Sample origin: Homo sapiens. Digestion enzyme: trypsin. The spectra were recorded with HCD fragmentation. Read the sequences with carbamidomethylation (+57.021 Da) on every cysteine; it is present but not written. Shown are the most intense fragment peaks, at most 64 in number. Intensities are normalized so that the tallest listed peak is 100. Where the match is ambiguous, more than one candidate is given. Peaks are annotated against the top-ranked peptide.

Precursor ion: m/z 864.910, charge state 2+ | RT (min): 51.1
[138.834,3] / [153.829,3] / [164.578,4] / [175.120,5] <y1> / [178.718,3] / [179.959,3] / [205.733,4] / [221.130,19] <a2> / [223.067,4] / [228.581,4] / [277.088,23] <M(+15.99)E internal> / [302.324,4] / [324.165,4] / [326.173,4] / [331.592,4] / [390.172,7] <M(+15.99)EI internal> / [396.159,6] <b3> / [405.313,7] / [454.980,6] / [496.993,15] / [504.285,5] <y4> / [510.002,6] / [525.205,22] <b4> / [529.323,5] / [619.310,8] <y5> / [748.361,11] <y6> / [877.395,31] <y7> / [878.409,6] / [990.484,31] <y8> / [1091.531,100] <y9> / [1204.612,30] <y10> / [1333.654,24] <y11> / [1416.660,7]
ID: TFM(+15.99)EITLEEDSIER (confident)
Modifications: oxidation on M3 | Formula: C73H117N17O29S | Theoretical neutral mass: 1727.7924 Da | Matched intensity: 77% | Backbone bonds with an ion: 9 of 13 | Species: Homo sapiens | Neutral mass: 1727.805 Da